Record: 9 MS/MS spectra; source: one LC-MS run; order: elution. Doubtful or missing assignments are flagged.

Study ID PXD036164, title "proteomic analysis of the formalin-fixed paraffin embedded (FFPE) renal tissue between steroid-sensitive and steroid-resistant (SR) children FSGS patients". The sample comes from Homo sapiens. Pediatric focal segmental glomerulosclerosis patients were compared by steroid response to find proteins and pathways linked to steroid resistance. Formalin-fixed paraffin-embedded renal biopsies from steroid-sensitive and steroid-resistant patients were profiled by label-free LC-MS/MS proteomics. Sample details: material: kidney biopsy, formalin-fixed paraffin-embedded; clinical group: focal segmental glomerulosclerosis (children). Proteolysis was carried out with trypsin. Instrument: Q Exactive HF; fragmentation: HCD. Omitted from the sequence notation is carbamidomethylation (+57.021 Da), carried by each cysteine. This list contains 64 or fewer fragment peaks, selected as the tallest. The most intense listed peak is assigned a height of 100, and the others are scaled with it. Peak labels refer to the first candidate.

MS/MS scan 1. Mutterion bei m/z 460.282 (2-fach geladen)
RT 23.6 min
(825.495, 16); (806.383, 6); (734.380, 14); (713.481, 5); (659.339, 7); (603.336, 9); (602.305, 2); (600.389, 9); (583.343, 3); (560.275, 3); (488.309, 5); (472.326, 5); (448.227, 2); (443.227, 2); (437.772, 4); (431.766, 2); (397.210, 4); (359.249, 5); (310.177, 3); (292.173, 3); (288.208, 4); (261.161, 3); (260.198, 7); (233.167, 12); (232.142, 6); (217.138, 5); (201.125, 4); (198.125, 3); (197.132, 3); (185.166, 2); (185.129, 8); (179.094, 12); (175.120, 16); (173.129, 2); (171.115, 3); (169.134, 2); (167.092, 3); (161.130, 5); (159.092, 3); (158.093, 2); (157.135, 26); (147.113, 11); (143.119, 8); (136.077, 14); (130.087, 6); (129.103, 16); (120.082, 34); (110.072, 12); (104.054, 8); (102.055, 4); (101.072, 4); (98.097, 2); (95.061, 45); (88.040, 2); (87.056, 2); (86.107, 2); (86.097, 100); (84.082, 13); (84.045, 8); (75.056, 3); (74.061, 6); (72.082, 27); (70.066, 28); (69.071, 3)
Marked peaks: nothing assigned
Matches: unassigned
Neutral mass: 918.549 Da

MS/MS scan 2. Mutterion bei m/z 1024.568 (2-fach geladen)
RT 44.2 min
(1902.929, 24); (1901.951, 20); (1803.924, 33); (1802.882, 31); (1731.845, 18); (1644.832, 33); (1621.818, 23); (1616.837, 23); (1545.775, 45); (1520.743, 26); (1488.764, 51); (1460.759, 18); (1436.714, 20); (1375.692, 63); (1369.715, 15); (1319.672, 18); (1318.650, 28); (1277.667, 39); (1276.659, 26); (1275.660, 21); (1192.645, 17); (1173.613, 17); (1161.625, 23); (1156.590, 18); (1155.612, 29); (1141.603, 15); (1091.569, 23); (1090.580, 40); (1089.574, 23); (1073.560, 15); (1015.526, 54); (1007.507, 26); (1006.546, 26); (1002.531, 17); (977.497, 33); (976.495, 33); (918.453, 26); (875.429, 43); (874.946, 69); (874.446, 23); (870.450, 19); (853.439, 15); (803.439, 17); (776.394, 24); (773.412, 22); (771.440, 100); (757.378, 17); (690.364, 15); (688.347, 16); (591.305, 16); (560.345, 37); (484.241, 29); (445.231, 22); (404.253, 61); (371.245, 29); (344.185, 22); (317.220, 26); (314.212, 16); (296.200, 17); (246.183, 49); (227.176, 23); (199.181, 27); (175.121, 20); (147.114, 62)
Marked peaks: 147.114 y1, 246.183 y2, 317.220 y3, 344.185 b3, 404.253 y4, 445.231 b4, 484.241 b5-H2O, 560.345 y6, 688.347 b13^2+, 771.440 b7, 773.412 b15^2+, 1155.612 b11, 1277.667 y13, 1318.650 b12, 1375.692 b13, 1488.764 b14, 1545.775 b15, 1644.832 b16
Matches: {"[Formyl]-TTLTGLRPGTEYGIGVSAVK": "85%"}
Matched intensity: 40%
Protein: Tenascin (TNC, P24821)
Neutral mass: 2047.121 Da
Residues whose order the peaks leave open: T1-L3, G5-R7, P8-E11

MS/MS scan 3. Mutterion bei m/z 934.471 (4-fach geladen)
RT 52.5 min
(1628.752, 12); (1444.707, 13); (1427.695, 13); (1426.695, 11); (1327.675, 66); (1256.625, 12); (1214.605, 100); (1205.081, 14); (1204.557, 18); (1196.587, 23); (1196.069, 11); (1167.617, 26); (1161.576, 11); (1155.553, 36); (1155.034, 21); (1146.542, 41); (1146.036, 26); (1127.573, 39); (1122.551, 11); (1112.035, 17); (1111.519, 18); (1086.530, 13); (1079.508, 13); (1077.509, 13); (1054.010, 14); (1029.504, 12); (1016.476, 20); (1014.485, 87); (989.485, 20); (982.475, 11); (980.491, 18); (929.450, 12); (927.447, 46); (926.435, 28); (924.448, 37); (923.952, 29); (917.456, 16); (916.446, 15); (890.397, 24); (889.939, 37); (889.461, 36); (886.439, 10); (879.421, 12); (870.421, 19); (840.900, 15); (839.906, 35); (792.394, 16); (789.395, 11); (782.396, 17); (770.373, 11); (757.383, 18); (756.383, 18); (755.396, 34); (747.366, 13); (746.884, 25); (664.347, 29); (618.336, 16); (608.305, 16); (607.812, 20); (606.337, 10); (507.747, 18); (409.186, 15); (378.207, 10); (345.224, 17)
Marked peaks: 345.224 y3, 378.207 y6^2+, 409.186 b4, 507.747 y9^2+, 607.812 y11^2+, 618.336 y5, 664.347 y12^2+, 746.884 b15^2+, 755.396 y6, 757.383 y14^2+, 770.373 b23^3+, 782.396 b16^2+, 792.394 b8, 839.906 b17^2+, 870.421 y7, 879.421 y16^2+, 923.952 b19-H2O^2+, 924.448 y26^3+, 927.447 y8, 980.491 b20-H2O^2+, 989.485 b20^2+, 1014.485 y9, 1054.010 b21^2+, 1077.509 y20-H2O^2+, 1079.508 b11, 1086.530 y20^2+, 1111.519 b22^2+, 1127.573 y10, 1146.036 b23-H2O^2+, 1146.542 b23-NH3^2+, 1155.034 b23^2+, 1196.069 b24-NH3^2+, 1196.587 y11-H2O, 1214.605 y11, 1327.675 y12
Matches: {"HVGDLGNVTADK[Methyl]DGVADVSIEDSVISLSGDHCIIGR": "65%", "HVGDLGNVTADKD[Methyl]GVADVSIEDSVISLSGDHCIIGR": "20%"}
Positional isomers that this scan does not fully resolve.
Protein: Superoxide dismutase [Cu-Zn] (SOD1, P00441)
Neutral mass: 3733.855 Da

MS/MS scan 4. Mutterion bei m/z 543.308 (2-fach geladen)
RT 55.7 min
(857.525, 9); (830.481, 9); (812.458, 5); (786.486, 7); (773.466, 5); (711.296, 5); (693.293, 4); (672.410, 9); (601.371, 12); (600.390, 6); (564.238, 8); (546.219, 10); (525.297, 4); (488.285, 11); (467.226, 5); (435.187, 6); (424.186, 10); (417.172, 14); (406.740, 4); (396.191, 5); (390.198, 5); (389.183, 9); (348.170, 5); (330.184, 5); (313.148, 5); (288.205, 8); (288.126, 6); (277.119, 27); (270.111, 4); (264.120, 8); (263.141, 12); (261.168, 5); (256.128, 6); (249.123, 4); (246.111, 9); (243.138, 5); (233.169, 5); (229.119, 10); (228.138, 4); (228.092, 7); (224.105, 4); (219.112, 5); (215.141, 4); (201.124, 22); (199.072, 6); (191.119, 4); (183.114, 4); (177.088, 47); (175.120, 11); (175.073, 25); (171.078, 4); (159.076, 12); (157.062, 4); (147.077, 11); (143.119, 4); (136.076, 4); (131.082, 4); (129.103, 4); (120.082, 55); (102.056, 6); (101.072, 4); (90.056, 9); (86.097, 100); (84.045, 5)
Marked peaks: 84.045 immonium E-H2O, 86.097 immonium L/I, 102.056 immonium E, 175.120 y1, 228.138 a2, 256.128 b2, 288.205 y2, 313.148 b3, 396.191 b4-H2O, 406.740 y8-H2O^2+, 467.226 b5-H2O, 488.285 y4, 601.371 y5, 672.410 y6, 773.466 y7, 812.458 y8-H2O, 830.481 y8
Matches: {"[Formyl]-NLGTALAELR": "90%"}
Matched intensity: 32%
Protein: Talin-1 (TLN1, Q9Y490)
Neutral mass: 1084.601 Da
Residues whose order the peaks leave open: N1-L2, A7-E8

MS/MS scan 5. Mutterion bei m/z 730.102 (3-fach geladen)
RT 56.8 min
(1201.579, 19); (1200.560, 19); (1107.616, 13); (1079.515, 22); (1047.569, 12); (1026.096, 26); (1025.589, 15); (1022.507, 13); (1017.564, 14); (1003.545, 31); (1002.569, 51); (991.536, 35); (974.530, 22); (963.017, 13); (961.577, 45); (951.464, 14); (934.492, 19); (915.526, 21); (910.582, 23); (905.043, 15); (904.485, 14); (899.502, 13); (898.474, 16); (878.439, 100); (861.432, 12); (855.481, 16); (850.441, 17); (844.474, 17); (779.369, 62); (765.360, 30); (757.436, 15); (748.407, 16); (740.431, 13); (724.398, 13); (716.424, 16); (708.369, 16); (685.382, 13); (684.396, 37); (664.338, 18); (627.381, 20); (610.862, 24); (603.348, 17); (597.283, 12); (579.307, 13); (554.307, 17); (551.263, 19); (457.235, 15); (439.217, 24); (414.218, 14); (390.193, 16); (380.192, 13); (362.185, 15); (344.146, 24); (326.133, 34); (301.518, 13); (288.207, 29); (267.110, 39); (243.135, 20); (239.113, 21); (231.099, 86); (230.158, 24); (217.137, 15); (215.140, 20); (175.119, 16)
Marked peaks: 175.119 y1, 239.113 a2, 267.110 b2, 288.207 y2, 362.185 b3-H2O, 380.192 b3, 627.381 y5, 708.369 b6, 905.043 y16^2+, 910.582 y8, 961.577 y17^2+, 1003.545 b9-H2O, 1025.589 y9, 1026.096 y18^2+
Matches: {"HEIVQTLSLK[Methyl]DGLIPLEIR": "65%"}
Neutral mass: 2187.284 Da

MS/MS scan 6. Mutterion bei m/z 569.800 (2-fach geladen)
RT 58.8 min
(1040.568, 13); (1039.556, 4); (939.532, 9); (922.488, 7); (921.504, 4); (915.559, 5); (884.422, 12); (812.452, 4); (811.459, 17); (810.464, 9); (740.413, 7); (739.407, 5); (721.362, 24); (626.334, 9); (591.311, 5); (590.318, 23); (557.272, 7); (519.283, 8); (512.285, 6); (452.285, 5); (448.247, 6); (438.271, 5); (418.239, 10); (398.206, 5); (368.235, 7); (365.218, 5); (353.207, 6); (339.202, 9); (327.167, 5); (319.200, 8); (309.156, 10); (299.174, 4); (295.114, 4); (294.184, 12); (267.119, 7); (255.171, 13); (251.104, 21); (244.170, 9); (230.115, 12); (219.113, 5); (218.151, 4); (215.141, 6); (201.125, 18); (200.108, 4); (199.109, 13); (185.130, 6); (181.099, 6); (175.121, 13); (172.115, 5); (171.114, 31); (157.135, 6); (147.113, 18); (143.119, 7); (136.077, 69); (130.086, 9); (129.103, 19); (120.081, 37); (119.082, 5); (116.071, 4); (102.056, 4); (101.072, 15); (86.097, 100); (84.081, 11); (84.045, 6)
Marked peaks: 84.045 immonium E-H2O, 84.081 immonium K-NH3, 86.097 immonium L/I, 102.056 immonium E, 129.103 y1-H2O, 130.086 y1-NH3, 136.077 immonium Y, 147.113 y1, 201.125 y2-NH3, 218.151 y2, 255.171 b2, 267.119 int YM-CO, 295.114 int YM, 319.200 y3, 418.239 b3, 448.247 y4, 519.283 y5, 590.318 y6, 721.362 y7, 884.422 y8
Matches: {"[Formyl]-ILYMAAETAK": "85%"}
Matched intensity: 49%
Protein: Glycine N-acyltransferase (GLYAT, Q6IB77)
Neutral mass: 1137.585 Da
Residues whose order the peaks leave open: I1-L2

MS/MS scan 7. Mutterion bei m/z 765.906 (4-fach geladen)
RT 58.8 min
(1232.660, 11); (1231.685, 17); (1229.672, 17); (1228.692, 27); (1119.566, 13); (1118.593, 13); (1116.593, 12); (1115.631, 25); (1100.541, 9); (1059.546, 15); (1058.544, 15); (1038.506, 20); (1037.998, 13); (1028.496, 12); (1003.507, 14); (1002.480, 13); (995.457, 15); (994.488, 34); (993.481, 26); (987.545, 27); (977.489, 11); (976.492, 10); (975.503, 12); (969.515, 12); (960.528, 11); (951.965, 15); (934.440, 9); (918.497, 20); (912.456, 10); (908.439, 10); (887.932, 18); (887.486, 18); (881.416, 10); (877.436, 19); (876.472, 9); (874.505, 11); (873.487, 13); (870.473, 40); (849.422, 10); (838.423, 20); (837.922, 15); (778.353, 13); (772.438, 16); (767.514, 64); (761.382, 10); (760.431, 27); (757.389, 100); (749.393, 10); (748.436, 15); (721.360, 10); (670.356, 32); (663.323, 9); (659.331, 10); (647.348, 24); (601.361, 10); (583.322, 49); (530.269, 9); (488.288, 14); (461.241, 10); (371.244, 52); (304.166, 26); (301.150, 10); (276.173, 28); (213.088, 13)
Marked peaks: 371.244 y3, 583.322 y5, 670.356 y6, 757.389 y7, 870.473 y8, 887.486 y17^2+, 994.488 b10-NH3
Matches: {"IGPSEVEN[Deamidated]ALM[Oxidation]KHPAVVETAVISSPDPVR with an M+1 precursor": "60%"}
Neutral mass: 3059.595 Da (M+1 peak)

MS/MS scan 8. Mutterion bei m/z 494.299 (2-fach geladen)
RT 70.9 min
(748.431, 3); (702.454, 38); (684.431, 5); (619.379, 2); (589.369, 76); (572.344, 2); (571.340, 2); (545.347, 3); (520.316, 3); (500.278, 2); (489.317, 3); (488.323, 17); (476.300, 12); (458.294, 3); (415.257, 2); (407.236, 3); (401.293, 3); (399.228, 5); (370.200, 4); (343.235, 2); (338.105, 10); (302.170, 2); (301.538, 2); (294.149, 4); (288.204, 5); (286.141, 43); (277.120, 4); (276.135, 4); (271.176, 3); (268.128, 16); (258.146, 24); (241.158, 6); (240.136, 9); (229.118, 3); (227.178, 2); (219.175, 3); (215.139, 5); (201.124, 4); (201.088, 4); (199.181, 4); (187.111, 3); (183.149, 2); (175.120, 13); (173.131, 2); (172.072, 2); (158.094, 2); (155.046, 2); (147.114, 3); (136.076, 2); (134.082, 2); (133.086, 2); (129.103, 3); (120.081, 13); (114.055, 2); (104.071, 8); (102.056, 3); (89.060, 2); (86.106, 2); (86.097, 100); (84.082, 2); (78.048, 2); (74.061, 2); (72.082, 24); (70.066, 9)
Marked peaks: 74.061 immonium T, 86.097 immonium L/I, 155.046 b2-H2O, 158.094 y1-NH3, 173.131 int SL-CO, 175.120 y1, 199.181 int LI-CO, 201.124 int SL, 215.139 int IT, 227.178 int LI, 258.146 a3, 268.128 b3-H2O, 271.176 y2-NH3, 286.141 b3, 288.204 y2, 302.170 int ITS, 399.228 b4, 401.293 y3, 415.257 int SLIT, 488.323 y4, 500.278 b5, 572.344 y5-NH3, 589.369 y5, 702.454 y6
Matches: {"[Formyl]-GSLITSLLR": "85%"}
Matched intensity: 67%
Protein: Quinone oxidoreductase PIG3 (TP53I3, Q53FA7)
Neutral mass: 986.583 Da
Residues whose order the peaks leave open: G1-L3

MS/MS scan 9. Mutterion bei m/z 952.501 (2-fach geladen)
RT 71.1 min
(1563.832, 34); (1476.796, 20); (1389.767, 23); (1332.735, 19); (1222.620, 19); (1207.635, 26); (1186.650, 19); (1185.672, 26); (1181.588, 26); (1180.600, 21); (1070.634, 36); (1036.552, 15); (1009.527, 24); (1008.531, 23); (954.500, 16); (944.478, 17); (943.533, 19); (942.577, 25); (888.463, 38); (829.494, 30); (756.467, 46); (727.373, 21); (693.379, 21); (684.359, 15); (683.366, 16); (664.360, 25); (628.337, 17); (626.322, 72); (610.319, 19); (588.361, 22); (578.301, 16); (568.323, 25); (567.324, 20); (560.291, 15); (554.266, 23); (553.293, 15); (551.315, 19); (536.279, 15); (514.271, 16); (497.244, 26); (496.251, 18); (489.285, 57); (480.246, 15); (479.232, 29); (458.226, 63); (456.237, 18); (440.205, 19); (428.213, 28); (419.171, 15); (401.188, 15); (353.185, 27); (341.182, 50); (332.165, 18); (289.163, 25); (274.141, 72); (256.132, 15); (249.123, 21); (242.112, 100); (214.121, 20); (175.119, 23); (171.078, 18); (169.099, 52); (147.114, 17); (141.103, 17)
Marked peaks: 171.078 b2, 175.119 y1, 214.121 a3, 242.112 b3, 256.132 int VSS-H2O, 274.141 int VSS, 289.163 y3, 341.182 b4, 428.213 b5, 489.285 y5, 497.244 b6-H2O, 554.266 b7-H2O, 588.361 y6, 829.494 y8, 942.577 y9, 1070.634 y11, 1185.672 y12, 1332.735 y13, 1389.767 y14, 1476.796 y15, 1563.832 y16
Matches: {"[Formyl]-AAAVSSGFDGAIQLVSLGGR": "85%"}
Matched intensity: 41%
Protein: Agrin (AGRN, O00468)
Neutral mass: 1902.987 Da
Residues whose order the peaks leave open: A1-A2, G10-A11, Q13-L14, S16-L17